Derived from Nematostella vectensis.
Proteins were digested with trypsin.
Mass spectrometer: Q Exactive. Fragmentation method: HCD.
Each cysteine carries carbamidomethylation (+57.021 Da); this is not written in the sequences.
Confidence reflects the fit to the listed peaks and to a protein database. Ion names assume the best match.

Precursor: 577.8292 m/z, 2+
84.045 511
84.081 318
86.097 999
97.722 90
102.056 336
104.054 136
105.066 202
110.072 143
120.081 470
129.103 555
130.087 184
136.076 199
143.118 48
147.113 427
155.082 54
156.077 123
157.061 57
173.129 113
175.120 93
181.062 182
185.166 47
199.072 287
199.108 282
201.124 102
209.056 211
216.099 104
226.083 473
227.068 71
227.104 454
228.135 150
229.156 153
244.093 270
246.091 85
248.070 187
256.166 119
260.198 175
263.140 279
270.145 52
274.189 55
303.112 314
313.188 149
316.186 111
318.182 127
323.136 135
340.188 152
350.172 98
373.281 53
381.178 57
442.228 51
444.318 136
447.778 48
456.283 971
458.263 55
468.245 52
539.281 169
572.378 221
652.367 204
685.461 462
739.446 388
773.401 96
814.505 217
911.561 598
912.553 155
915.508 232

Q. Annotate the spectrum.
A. y1 (147.113), y2 (260.198), y3 (373.281), y4 (444.318), y5 (572.378), y6 (685.461), y7 (814.505), y8 (911.561), y8^2 (456.283), b2 (244.093), y1-18 (129.103), y1-17 (130.087), b2-18 (226.083), b2-17 (227.068), b3-18 (323.136), a1 (102.056), a2 (216.099), PE-28 internal (199.108), PE internal (227.104), IQA internal (313.188), PEI internal (340.188), EIQA internal (442.228), PEIQ internal (468.245), PEIQA internal (539.281), PEIQAL internal (652.367), E-18 immonium (84.045), K-17 immonium (84.081), L/I immonium (86.097)

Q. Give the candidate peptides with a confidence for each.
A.
  ENPEIQALIK	very strong, 99%

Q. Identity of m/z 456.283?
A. Assignment for m/z 456.283: y8^2, i.e. the last 8 residues (PEIQALIK), charge 2+.

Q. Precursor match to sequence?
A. Since the calculated m/z is 577.8244, the error works out to +8.3 ppm.

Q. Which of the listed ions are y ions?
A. y1, y2, y3, y4, y5, y6, y7 and y8.

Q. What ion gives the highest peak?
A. You are looking at L/I immonium at m/z 86.097, which corresponds to the immonium ion of leucine or isoleucine.